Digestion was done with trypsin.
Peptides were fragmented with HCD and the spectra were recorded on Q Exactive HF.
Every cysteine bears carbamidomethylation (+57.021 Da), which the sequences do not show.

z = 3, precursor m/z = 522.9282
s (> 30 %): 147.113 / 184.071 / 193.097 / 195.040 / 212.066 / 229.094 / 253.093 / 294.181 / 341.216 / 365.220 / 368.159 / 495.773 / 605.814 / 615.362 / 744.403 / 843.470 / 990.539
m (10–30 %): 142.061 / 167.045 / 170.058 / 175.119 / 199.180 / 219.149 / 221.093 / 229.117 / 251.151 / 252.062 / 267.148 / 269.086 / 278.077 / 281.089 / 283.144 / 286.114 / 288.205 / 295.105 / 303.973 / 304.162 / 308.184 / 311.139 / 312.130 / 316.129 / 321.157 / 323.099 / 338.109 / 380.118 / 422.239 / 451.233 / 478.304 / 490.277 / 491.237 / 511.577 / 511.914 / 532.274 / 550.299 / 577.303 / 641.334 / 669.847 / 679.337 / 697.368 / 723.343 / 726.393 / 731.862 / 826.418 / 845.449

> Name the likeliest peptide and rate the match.
NNGAGYFVEHLAFK 0.99

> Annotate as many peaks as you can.
147.113 = y1; 193.097 = int GY-28; 212.066 = b2-17; 221.093 = int GY; 229.094 = b2; 229.117 = int VE; 251.151 = int HL; 269.086 = b3-17; 283.144 = int YF-28; 286.114 = b3; 294.181 = y2; 308.184 = y5^2; 311.139 = int YF; 365.220 = y3; 368.159 = int GYF; 422.239 = y7^2; 478.304 = y4; 495.773 = y8^2; 577.303 = y9^2; 605.814 = y10^2; 615.362 = y5; 641.334 = y11^2; 669.847 = y12^2; 726.393 = y6-18; 744.403 = y6; 843.470 = y7; 990.539 = y8

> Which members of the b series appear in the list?
b2 and b3.